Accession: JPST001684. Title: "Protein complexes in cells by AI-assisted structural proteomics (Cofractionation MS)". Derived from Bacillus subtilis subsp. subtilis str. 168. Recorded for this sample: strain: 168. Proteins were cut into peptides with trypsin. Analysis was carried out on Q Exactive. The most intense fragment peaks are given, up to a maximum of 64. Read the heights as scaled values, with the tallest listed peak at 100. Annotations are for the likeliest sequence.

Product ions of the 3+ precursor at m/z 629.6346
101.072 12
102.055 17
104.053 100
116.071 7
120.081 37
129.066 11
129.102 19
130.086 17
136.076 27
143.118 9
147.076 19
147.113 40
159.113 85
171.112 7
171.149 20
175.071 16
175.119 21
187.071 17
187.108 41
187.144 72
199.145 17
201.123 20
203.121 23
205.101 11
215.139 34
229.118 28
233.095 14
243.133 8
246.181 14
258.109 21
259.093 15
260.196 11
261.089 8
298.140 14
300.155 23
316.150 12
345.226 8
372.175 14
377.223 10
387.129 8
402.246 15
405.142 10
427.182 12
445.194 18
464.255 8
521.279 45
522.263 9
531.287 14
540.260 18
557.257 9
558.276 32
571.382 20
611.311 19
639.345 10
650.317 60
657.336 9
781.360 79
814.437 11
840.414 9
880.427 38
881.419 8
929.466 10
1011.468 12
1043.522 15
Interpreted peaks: y1 at 147.11 | y2 at 246.18 | y3 at 377.22 | y4 at 464.26 | y5 at 521.28 | y6 at 650.32 | y7 at 781.36 | y8 at 880.43 | y9 at 1011.47 | b2 at 175.07 | y1-H2O at 129.10 | y1-NH3 at 130.09 | b3-H2O at 258.11 | b6-H2O at 557.26 | a2 at 147.08 | int. IDA at 300.16 | int. MEGS at 405.14 | imm E at 102.06 | imm M at 104.05
Candidates, best first:
  SSTIDALSTMVMEGSMVK | 99%
Calculated mass: 1885.8835 Da | Precursor mass error: -0.8 ppm | Explained intensity: 40% | Bonds covered: 10 of 17 | Species: Bacillus subtilis | Measured neutral mass: 1885.882 Da | Termini: one end was not made by the enzyme | Stretches of unproven order: T3-T9